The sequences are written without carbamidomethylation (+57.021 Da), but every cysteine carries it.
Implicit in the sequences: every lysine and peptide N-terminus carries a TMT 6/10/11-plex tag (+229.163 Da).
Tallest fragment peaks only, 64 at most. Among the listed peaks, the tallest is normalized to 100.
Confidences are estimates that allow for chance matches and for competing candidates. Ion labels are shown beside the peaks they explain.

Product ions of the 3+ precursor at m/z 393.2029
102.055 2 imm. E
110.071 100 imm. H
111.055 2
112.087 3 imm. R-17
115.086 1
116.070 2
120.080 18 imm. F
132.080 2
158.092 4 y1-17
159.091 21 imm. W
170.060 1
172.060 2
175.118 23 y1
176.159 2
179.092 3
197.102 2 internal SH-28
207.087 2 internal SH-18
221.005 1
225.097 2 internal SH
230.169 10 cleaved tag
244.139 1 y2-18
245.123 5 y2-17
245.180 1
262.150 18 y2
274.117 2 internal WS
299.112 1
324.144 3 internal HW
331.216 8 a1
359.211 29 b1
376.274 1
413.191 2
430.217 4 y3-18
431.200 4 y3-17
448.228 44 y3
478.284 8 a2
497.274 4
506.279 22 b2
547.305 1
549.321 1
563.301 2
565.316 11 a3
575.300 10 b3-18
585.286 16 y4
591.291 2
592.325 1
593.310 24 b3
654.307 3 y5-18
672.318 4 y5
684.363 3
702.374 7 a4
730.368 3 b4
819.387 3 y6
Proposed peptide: EFSHWSR
Conf.: 99%
Could also be: n/a
Formula: C51[13C]4H77N14[15N]O14 | Calculated mass: 1176.5879 Da | Mass error: -0.9 ppm | Protein match: Macrophage mannose receptor 1-like (NEMVEDRAFT_v1g196785, A7RGD7) | Organism: Nematostella vectensis | Measured neutral mass: 1176.587 Da | Stretches of unproven order: none

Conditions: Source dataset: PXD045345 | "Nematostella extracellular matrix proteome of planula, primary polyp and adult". The sample analysed here came from Nematostella vectensis. Recorded for this sample: material: decellularized mesoglea (extracellular matrix). The protein sample was treated with trypsin for digestion. Instrument used: Q Exactive.